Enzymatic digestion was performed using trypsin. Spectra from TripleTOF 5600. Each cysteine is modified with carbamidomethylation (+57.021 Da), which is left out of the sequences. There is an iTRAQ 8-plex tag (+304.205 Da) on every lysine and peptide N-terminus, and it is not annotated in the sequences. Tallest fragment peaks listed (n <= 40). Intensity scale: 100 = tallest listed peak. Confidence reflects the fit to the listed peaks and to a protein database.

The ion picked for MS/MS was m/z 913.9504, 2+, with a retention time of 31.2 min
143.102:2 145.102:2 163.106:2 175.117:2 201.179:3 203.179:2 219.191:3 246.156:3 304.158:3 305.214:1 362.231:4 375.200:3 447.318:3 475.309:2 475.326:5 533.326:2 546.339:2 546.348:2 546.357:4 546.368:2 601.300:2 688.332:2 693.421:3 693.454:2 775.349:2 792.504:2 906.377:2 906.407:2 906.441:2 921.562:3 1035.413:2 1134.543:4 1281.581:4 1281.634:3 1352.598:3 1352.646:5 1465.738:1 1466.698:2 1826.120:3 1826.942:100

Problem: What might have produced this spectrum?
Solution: GLAFVEMSSPEEAR, very high, 99%

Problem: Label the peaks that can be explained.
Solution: 175.12 y1; 246.16 y2; 375.20 y3; 601.30 y5; 688.33 y6; 775.35 y7; 906.41 y8; 1281.58 y11; 1352.60 y12; 362.23 b1; 475.33 b2; 546.36 b3; 693.42 b4; 792.50 b5; 447.32 a2; 1826.94 precursor; 305.21 tag ion

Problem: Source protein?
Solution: RRM domain-containing protein (Ahy_A08g038465, A0A445BTI0), residues 160 to 173 (other genes whose proteins hold it: 1).

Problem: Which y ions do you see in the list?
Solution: y1, y2, y3, y5, y6, y7, y8, y11 and y12.

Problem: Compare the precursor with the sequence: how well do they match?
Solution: Theory gives m/z 913.9666; the error is then -17.8 ppm.

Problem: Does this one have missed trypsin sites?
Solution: No missed cleavages.